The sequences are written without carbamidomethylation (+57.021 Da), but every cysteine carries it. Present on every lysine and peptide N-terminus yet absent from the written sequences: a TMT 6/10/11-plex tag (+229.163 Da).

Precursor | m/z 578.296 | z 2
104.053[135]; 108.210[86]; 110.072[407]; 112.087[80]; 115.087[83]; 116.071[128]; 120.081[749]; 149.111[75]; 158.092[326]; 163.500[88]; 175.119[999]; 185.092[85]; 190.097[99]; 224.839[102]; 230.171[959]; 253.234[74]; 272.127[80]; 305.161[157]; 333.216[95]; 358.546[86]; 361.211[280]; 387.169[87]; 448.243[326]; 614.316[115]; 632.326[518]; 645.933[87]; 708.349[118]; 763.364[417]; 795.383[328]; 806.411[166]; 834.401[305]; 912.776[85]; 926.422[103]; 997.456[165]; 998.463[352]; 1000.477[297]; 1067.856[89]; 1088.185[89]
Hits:
  MSPSMAFR | very high, 99%
PTMs: only the fixed ones | Calculated mass: 1154.5779 Da | Matched intensity: 71% | Cleavages seen: 6 of 7 | Protein's organism: Homo sapiens | Peptide ends: one end was not made by the enzyme
Peak labels: [(175.119, "y1"), (708.349, "y6"), (795.383, "y7"), (361.211, "b1"), (448.243, "b2"), (632.326, "b4"), (763.364, "b5"), (834.401, "b6"), (158.092, "y1-NH3"), (305.161, "y2-NH3"), (614.316, "b4-H2O"), (333.216, "a1"), (806.411, "a6"), (185.092, "int(SP)"), (387.169, "int(PSMA)"), (104.053, "imm. M"), (112.087, "imm. R-NH3"), (120.081, "imm. F"), (230.171, "intact tag")]

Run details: The analysed material came from Homo sapiens. Recorded for this sample: material: lysate mix of HEK293, K-562, HepG2 cells and placenta; method: kinobeads pull-down, TMT labelled. Proteins were digested with trypsin.